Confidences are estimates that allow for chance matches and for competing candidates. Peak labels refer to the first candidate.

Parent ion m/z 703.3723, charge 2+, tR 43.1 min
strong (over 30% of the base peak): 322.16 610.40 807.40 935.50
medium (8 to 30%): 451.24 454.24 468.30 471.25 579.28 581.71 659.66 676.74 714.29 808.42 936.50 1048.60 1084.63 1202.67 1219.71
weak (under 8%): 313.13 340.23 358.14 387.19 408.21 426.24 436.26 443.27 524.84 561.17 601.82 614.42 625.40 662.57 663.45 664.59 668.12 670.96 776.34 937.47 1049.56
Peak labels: 322.16 -> y2 | 340.23 -> b4-18 | 358.14 -> b4 | 443.27 -> a5 | 451.24 -> y3 | 454.24 -> b5-17 | 468.30 -> y7^2 | 471.25 -> b5 | 524.84 -> y8^2 | 579.28 -> y4 | 581.71 -> y9^2 | 610.40 -> y10^2 | 714.29 -> b7 | 807.40 -> y6 | 808.42 -> y6 isotope | 935.50 -> y7 | 936.50 -> y7 isotope | 1048.60 -> y8 | 1049.56 -> y8 isotope | 1084.63 -> b10 | 1202.67 -> y10-17 | 1219.71 -> y10
Likeliest peptide: SVGNIKDIQEFR (near certain)
Theoretical neutral mass: 1404.7361 Da | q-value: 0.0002 | Source protein: Glutamate receptor 3 (Gria3, Q9Z2W9) | Protein positions: 186-197 | Organism: Mus musculus | Measured neutral mass: 1404.730 Da | Residues whose order the peaks leave open: S1-V2, F11-R12

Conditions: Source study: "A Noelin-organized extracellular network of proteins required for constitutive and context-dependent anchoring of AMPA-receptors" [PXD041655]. Organisms in this study: Mus musculus and Rattus norvegicus. Experimental condition: method: Orbitrap Elite, nanoLC-MS/MS, CID top-10, positive; genotype: wild type; treatment: affinity purification with anti-GluA1-4 antibody mix. For digestion, trypsin was used. Fragmentation type: CID. Fragment masses are of low resolution, good to about 0.5 m/z.